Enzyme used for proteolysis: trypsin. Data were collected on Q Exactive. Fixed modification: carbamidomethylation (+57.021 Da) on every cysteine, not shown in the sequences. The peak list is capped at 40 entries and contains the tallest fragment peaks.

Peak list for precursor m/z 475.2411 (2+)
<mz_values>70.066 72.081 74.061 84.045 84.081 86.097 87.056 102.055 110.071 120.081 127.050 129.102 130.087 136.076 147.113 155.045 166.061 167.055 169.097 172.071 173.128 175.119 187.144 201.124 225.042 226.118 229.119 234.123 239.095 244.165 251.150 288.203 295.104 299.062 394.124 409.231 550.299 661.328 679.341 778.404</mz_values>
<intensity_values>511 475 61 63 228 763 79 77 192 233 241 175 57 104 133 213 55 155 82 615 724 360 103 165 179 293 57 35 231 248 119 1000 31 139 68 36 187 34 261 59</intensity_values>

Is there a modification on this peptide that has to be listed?
The answer is no.

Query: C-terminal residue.
The residue is arginine (R).

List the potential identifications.
GNVEFDLR - 0.99

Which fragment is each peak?
288.203: y2
86.097: imm L/I
172.071: b2
72.081: imm V
175.119: y1
679.341: y5
120.081: imm F
155.045: b2-NH3
550.299: y4
201.124: internal VE-CO
87.056: imm N
102.055: imm E
84.045: imm E-H2O
778.404: y6
229.119: internal VE
661.328: y5-H2O

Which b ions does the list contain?
b2.

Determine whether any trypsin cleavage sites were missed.
Count: 0.